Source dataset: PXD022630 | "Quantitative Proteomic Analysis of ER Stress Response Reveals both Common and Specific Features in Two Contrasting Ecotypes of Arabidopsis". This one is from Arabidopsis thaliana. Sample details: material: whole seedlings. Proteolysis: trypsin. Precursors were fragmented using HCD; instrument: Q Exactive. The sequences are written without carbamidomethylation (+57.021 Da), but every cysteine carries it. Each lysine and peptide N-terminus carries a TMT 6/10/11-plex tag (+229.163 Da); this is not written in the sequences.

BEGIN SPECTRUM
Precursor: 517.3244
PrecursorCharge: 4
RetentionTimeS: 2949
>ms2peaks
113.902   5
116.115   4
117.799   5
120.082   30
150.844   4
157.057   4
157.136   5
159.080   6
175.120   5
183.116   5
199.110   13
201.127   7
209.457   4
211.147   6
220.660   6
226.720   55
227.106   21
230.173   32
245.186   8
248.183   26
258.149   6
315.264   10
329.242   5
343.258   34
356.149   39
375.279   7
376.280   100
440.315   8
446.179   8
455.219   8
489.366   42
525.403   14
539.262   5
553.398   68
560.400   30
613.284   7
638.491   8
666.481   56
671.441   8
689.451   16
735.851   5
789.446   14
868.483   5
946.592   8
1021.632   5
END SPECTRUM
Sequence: LPLLPEEVTGVEALK, very strong, 99%
Mods: only the fixed ones
Theoretical neutral mass: 2065.2440 Da
Mass error: +11.8 ppm
Cleavages seen: 10 of 14
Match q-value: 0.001
Measured neutral mass: 2065.268 Da
Stretches of unproven order: P5-E7, T9-V11
Matched peaks: 159.080 [TG internal]; 183.116 [VT-H2O internal]; 199.110 [PE-CO internal]; 201.127 [VT internal]; 211.147 [PL internal]; 227.106 [PE internal]; 230.173 [whole tag]; 245.186 [y2²⁺]; 258.149 [VTG internal]; 315.264 [a1]; 343.258 [b1]; 356.149 [PEE internal]; 376.280 [y1]; 440.315 [b2]; 455.219 [PEEV internal]; 489.366 [y2]; 525.403 [a3]; 553.398 [b3]; 560.400 [y3]; 613.284 [PEEVTG internal]; 638.491 [a4]; 666.481 [b4]; 671.441 [y4-H2O]; 689.451 [y4]; 946.592 [y7]; 1021.632 [b7]